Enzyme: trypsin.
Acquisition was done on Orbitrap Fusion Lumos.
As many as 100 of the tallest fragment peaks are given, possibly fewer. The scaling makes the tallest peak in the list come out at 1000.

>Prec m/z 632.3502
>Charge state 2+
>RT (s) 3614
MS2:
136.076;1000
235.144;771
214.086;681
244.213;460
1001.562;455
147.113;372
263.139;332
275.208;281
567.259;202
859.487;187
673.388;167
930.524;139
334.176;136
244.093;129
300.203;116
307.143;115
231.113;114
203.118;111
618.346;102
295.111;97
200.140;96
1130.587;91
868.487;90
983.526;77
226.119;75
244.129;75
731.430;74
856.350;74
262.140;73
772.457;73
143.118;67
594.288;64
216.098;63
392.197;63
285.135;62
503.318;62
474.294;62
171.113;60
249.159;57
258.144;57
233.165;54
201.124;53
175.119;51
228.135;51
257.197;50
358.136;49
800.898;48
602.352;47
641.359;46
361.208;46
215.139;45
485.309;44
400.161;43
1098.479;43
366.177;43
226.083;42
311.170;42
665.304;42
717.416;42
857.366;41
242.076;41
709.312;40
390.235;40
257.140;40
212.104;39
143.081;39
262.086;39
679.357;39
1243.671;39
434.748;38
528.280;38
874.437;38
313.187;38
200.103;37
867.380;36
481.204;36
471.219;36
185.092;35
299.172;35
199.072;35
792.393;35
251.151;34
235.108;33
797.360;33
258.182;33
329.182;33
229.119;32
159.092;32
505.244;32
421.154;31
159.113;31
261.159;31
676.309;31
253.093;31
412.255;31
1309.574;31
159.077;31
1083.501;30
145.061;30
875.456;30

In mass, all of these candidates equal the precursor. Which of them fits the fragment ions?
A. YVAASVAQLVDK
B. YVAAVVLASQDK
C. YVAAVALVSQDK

A - YVAASVAQLVDK.

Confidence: 0.99
Peak labels: imm. Y = 136.08, internal AA = 143.08, internal VA-CO = 143.12, y(1) = 147.11, internal AS = 159.08, internal VA = 171.11, internal AQ = 200.10, a(2) = 235.14, y(2)-H2O = 244.13, internal ASV = 258.14, y(2) = 262.14, b(2) = 263.14, internal VAQ = 299.17, internal AQL = 313.19, internal VAAS = 329.18, b(3) = 334.18, y(3) = 361.21, internal VAQL = 412.26, y(4) = 474.29, y(5) = 602.35, y(6) = 673.39, y(7) = 772.46, y(8) = 859.49, y(9) = 930.52, y(10) = 1001.56